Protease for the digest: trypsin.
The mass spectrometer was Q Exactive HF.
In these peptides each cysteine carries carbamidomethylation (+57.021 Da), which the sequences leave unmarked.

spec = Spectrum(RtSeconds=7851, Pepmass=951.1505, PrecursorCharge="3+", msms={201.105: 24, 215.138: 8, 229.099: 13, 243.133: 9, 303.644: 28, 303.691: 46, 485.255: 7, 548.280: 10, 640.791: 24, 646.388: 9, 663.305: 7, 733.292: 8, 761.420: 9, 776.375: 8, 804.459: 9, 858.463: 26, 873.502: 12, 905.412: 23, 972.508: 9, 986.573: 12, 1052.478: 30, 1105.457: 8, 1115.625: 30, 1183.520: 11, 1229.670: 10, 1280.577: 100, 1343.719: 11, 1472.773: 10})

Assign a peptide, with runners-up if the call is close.
LKFELELLEIDEVPMFNQDQSWK
Estimated confidence: probable, 90%
Also possible: none found

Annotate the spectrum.
ion	m/z
y4	548.280
y5	663.305
y7	905.412
y8	1052.478
y9	1183.520
y10	1280.577
y10^2	640.791
b7	873.502
b8	986.573
b9	1115.625
b11	1343.719
b12	1472.773
PM-CO internal	201.105
EL-CO internal	215.138
PM internal	229.099
EL internal	243.133
ELEL internal	485.255
PMFNQD internal	733.292

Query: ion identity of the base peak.
mz=1280.577; ion=y10; description=the last 10 residues (PMFNQDQSWK), charge 1+

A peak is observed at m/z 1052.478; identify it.
m/z 1052.478: y8, the last 8 residues (FNQDQSWK), charge 1+.

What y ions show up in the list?
y4, y5, y7, y8, y9 and y10.